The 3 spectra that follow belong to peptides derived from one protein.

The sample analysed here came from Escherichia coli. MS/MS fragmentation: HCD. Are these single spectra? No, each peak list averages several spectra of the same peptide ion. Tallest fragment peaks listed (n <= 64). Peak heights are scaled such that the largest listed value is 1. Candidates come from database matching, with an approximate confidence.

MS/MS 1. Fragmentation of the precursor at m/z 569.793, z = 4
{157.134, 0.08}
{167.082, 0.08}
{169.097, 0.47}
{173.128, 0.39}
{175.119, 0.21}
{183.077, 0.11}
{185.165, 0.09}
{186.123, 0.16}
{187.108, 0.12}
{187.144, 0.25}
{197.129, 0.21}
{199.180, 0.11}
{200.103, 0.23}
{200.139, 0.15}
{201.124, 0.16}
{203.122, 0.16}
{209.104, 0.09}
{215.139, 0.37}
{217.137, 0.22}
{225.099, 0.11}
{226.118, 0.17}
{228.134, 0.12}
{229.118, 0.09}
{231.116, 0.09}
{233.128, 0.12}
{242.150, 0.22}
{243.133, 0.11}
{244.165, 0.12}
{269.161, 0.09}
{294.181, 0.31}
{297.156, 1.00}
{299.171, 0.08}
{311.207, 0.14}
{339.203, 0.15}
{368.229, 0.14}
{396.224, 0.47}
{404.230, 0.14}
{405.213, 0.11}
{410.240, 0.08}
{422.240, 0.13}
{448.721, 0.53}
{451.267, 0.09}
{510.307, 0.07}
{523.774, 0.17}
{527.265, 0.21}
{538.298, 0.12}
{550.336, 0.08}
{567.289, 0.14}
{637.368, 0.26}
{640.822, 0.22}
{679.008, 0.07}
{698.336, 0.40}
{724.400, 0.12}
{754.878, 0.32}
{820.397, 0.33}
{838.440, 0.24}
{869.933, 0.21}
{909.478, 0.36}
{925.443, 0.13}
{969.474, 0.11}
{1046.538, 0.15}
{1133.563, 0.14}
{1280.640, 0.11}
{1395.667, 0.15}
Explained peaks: y2 (294.18), y3 (422.24), y4 (550.34), y6 (724.40), y7 (838.44), y8 (909.48), y9 (1046.54), y9(2+) (523.77), y10 (1133.56), y10(2+) (567.29), y11 (1280.64), y11(2+) (640.82), y12 (1395.67), y12(2+) (698.34), y13(2+) (754.88), y15(2+) (869.93), y17(2+) (969.47), y18(3+) (679.01), b3 (242.15), b4 (339.20), b5 (410.24), b6 (538.30), b7 (637.37), b16(2+) (820.40), y3-H2O (404.23), y3-NH3 (405.21), y16-NH3(2+) (925.44), a4 (311.21), a6 (510.31), int PAQ (297.16), int AQV (299.17), int PAQV (396.22), int PAQVM (527.27)
Best match: AGLPAQVMIDFSHANSSKQFK
Chance of being right: 0.99
Lower-ranked matches: none found

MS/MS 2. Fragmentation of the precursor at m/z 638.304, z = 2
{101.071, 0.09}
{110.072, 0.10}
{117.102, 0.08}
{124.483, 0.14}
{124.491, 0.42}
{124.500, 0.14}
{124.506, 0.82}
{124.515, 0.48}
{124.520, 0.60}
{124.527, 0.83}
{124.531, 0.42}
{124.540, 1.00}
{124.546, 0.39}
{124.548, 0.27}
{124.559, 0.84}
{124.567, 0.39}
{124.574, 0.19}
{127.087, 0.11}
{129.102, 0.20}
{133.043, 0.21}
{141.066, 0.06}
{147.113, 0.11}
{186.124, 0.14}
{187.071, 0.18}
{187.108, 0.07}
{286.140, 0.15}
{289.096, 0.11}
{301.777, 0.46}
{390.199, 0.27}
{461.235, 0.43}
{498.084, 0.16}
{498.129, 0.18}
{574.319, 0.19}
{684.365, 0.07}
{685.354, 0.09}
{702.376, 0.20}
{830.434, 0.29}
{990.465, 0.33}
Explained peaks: y1 (147.11), y4 (390.20), y5 (461.24), y6 (574.32), y7 (702.38), y8 (830.43), y9 (990.47), b2 (187.07), b3 (286.14), y1-H2O (129.10), y7-H2O (684.37), y7-NH3 (685.35), Imm-Q (101.07), Imm-C(cam) (133.04)
Best match: ADVC[Carbamidomethyl]QQIAGGEK
Chance of being right: 0.99
Lower-ranked matches: none found

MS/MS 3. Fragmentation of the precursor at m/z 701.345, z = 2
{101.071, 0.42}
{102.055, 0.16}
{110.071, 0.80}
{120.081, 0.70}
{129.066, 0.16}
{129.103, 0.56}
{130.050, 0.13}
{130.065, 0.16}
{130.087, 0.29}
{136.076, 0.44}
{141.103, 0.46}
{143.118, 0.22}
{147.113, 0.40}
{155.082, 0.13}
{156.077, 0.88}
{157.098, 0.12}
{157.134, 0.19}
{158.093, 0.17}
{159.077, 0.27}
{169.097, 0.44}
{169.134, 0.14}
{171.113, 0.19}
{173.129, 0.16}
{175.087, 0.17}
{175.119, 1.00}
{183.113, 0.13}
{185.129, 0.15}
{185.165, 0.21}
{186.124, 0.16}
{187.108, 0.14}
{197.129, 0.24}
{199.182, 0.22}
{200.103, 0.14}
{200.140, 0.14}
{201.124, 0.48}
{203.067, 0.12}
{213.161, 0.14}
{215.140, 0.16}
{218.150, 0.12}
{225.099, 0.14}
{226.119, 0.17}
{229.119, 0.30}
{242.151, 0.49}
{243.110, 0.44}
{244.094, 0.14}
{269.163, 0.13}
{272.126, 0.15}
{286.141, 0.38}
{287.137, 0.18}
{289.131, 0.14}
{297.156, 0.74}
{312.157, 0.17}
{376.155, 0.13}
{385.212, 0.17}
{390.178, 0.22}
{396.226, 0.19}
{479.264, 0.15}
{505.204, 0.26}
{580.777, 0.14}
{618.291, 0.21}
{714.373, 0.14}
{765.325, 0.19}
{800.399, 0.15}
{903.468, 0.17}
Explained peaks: y1 (156.08), y2 (243.11), y3 (390.18), y4 (505.20), y5 (618.29), y6 (765.33), y10(2+) (580.78), b2 (129.07), b3 (242.15), y2-H2O (225.10), y7-CH4SO (800.40), a2 (101.07), int PAQ (297.16), int M[Oxidation]ID (376.16), int PAQV (396.23), Imm-H (110.07), Imm-F (120.08)
Best match: AGLPAQVM[Oxidation]IDFSH
Chance of being right: 0.99
Lower-ranked matches: none found

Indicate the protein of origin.
Phospho-2-dehydro-3-deoxyheptonate aldolase, Phe-sensitive (aroG, P0AB91).

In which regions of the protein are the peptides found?
AGLPAQVMIDFSH (256-268), AGLPAQVMIDFSHANSSKQFK (256-276), ADVCQQIAGGEK (283-294).

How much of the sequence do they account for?
33 out of 350 residues (9%).